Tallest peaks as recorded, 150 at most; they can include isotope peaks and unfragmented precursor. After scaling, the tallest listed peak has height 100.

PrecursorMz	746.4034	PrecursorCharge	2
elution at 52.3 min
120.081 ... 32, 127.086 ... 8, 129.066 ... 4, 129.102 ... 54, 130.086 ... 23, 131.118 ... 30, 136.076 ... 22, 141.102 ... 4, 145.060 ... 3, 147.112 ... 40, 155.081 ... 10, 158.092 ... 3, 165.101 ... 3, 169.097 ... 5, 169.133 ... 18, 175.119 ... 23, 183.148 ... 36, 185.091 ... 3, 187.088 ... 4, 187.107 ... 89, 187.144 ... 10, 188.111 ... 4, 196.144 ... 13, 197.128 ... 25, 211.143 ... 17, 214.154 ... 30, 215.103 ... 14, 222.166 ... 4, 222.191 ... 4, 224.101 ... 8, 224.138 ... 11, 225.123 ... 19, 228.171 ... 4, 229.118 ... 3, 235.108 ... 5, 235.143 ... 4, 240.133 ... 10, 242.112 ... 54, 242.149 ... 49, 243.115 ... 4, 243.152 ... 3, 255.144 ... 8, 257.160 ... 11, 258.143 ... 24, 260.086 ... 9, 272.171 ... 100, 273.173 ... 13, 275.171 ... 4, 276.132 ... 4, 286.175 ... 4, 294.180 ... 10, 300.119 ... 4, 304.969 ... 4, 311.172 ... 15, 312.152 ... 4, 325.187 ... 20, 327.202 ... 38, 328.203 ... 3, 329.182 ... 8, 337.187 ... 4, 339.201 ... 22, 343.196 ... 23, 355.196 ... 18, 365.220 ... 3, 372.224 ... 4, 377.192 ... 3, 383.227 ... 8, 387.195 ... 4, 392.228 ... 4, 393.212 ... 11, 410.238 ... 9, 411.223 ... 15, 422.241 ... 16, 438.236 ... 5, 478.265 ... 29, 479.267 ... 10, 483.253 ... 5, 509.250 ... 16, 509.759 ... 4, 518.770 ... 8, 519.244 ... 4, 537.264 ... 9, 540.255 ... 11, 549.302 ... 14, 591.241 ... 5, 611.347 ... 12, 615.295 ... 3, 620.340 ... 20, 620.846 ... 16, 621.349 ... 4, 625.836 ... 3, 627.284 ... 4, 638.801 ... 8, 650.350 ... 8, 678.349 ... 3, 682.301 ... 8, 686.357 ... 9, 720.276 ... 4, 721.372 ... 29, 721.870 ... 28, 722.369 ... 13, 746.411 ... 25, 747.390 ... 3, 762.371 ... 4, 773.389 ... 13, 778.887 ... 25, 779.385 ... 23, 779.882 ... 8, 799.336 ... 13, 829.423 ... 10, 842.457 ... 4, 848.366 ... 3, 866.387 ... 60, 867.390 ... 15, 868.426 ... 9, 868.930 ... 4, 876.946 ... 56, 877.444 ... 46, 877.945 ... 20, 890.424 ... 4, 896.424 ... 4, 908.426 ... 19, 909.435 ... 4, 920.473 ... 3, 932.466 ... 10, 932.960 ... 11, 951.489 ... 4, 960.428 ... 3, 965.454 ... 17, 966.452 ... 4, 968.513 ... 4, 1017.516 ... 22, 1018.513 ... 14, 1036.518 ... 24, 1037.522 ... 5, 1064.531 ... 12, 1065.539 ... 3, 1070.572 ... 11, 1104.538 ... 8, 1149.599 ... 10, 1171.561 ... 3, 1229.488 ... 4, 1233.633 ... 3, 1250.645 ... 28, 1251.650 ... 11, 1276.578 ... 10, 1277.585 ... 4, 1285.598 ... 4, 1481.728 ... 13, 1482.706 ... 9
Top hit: LQTLKEELDFQK
Confidence: almost certain, 99%
Runners-up: none found
Modified residues: none
Formula: C67H110N16O22
Monoisotopic mass: 1490.7981 Da
Precursor error: -3.9 ppm
Protein match: Prelamin-A/C (Lmna, P48678)
Location: 197-208
Neutral mass: 1490.792 Da
Order not fixed by the main ion series: L1-Q2
Labelled peaks:
- 120.081: imm F
- 129.102: y1-H2O
- 130.086: y1-NH3
- 147.112: y1
- 214.154: a2
- 224.138: b2-H2O
- 225.123: b2-NH3
- 242.149: b2
- 243.152: b2+i
- 257.160: y2-H2O
- 258.143: y2-NH3
- 275.171: y2
- 325.187: b3-H2O
- 343.196: b3
- 422.241: y3
- 478.265: b8^2
- 509.759: y8-H2O^2
- 518.770: y8^2
- 519.244: y4-H2O
- 537.264: y4
- 625.836: y10^2
- 650.350: y5
- 762.371: y6-NH3
- 842.457: b7
- 890.424: y7-H2O
- 908.426: y7
- 909.435: y7+i
- 1036.518: y8
- 1037.522: y8+i
- 1070.572: b9
- 1149.599: y9
- 1233.633: y10-NH3
- 1250.645: y10
- 1251.650: y10+i

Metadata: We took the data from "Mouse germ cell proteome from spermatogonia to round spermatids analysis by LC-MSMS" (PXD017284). The sample comes from Mus musculus. Sample details: material: male germ cells; fraction: fraction 2. Digestion: trypsin. Fragmentation by HCD; spectra measured on Q Exactive HF.